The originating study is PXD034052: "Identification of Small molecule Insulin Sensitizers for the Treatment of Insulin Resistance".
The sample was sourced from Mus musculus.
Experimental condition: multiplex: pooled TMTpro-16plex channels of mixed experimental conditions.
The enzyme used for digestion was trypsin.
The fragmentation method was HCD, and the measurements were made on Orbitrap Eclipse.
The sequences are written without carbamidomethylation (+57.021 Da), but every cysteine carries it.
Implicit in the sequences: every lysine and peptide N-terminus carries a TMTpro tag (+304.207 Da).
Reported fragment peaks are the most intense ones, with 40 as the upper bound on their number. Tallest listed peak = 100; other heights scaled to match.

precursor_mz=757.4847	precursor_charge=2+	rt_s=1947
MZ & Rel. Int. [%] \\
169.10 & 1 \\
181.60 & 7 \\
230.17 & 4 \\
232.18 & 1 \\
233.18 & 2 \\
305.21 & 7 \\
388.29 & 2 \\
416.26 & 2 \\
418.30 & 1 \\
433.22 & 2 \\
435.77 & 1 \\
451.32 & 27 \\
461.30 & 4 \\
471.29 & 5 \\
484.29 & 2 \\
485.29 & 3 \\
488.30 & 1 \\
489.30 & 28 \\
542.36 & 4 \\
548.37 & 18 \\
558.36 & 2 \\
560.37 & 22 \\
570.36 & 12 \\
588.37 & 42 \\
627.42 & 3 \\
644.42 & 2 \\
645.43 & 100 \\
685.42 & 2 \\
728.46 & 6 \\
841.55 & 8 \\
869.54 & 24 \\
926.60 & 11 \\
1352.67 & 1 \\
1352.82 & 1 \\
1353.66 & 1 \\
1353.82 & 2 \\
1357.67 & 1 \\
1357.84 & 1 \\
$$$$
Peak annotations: 645.43 -> y3 | 588.37 -> b3 | 489.30 -> b2 | 451.32 -> y1 | 869.54 -> b6 | 560.37 -> a3 | 548.37 -> y2 | 570.36 -> b3-H2O | 926.60 -> y6 | 841.55 -> a6 | 305.21 -> tag ion | 471.29 -> b2-H2O | 461.30 -> a2 | 627.42 -> y3-H2O | 685.42 -> b4 | 169.10 -> int. PA
Putative IDs: {"PSVPAIPPK": 0.99}
Calculated mass: 1512.9525 Da; Precursor mass error: +1.6 ppm; Explained intensity: 86%; Bonds covered: 6 of 8; Protein match: SH3 domain-containing kinase-binding protein 1 (Sh3kbp1, Q8R550); Residues: 437-445; Neutral mass: 1512.955 Da